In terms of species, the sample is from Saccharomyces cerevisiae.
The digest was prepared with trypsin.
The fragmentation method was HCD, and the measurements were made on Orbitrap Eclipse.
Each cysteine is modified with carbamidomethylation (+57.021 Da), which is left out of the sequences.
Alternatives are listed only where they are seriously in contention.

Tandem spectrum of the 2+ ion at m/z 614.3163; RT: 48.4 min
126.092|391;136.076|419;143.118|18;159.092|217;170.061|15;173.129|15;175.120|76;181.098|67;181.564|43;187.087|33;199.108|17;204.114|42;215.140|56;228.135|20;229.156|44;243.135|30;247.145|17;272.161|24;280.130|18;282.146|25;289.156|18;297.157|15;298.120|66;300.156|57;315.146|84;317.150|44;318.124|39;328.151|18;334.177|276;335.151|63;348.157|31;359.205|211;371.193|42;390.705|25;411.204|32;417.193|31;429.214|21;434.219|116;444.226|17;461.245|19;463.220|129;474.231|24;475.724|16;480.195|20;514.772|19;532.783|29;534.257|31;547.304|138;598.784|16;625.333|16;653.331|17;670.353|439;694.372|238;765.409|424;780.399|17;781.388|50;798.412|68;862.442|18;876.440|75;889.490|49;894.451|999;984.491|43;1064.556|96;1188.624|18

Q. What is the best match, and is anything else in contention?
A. YK(ac)EAFIVCR - near certain, 99%

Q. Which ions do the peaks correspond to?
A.
- y7, 894.451
- y6, 765.409
- immonium Y, 136.076
- immonium K(ac)-17, 126.092
- b2, 334.177
- y5, 694.372
- y4, 547.304
- b3, 463.220
- y3, 434.219
- y8, 1064.556
- y1, 175.120
- y2, 335.151
- internal-K(ac)E, 300.156
- b2-17, 317.150
- internal-K(ac)EA, 371.193
- y2-17, 318.124
- b4, 534.257
- y3-17, 417.193
- internal-EAF, 348.157
- y8(2+), 532.783
- internal-K(ac)E-18, 282.146
- internal-K(ac)E-28, 272.161
- immonium K(ac), 143.118
Probable second peptide in the scan: ELWQPVDPSR, 2+, precursor 613.81. Ions: b2 243.135, y3 359.205, b3 429.214, y4 474.231, y6 670.353, y7 798.412, y8 984.491